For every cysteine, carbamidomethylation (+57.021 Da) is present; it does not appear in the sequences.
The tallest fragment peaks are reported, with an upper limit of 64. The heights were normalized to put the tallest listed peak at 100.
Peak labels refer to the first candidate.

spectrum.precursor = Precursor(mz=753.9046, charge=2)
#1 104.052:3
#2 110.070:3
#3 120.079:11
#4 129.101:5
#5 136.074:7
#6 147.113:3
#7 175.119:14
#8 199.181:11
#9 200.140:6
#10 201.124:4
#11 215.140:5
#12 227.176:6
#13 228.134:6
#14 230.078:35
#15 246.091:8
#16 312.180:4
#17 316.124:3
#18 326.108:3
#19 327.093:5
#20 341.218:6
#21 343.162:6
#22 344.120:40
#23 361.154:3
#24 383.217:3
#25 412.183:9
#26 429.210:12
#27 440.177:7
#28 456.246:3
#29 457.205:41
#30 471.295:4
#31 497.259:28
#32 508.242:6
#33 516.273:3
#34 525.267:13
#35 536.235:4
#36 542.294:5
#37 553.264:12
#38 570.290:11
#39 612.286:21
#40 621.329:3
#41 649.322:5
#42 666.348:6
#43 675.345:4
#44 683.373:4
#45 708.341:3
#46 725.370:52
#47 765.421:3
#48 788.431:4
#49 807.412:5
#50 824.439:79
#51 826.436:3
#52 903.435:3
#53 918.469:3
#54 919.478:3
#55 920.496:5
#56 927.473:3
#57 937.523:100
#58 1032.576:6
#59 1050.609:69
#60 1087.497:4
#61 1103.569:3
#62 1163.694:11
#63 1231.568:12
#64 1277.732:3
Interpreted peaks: y1 +R (175.119); y2 +H (312.180); y3 +A (383.217); y4 +N (497.259); y5 +D (612.286); y6 +L (725.370); y7 +V (824.439); y8 +L (937.523); y9 +L (1050.609); y10 +L (1163.694); y11 +N (1277.732); b2 +ND (230.078); b3 +N (344.120); b4 +L (457.205); b5 +L (570.290); b6 +L (683.373); y6-NH3 (708.341); y7-NH3 (807.412); y8-NH3 (920.496); b3-H2O (326.108); b3-NH3 (327.093); b4-NH3 (440.177); b5-NH3 (553.264); b6-NH3 (666.348); b7-NH3 (765.421); a3 (316.124); a4 (429.210); a5 (542.294); int LL-CO (199.181); int NL-CO (200.140); int LL (227.176); int NL (228.134); int NLL (341.218); int DNL (343.162); int DNLL (456.246); immonium H (110.070)
Top hit: NDNLLLVLDNAHR
Est. probability: 0.99
Modifications: none
Formula: C64H107N21O21
Calculated mass: 1505.7950 Da
Precursor error: -0.3 ppm
Share of listed intensity explained: 82%
Backbone bonds with an ion: 11 of 12
Protein's organism: Enterobacter cloacae
Order not shown by the fragments: N1-D2

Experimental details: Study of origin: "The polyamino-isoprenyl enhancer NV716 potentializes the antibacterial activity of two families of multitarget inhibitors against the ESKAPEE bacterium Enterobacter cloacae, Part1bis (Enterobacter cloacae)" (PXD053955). The biological source of the sample is Enterobacter cloacae. The sample: strain: ATCC 23355; material: cell lysate; extract: streptavidin enrichment of click-labelled proteins. The peptides come from proteins digested with trypsin. Which instrument? Q Exactive Plus. Peaks come from MaxQuant's processed lists, in which most multiply charged fragments are given as 1+.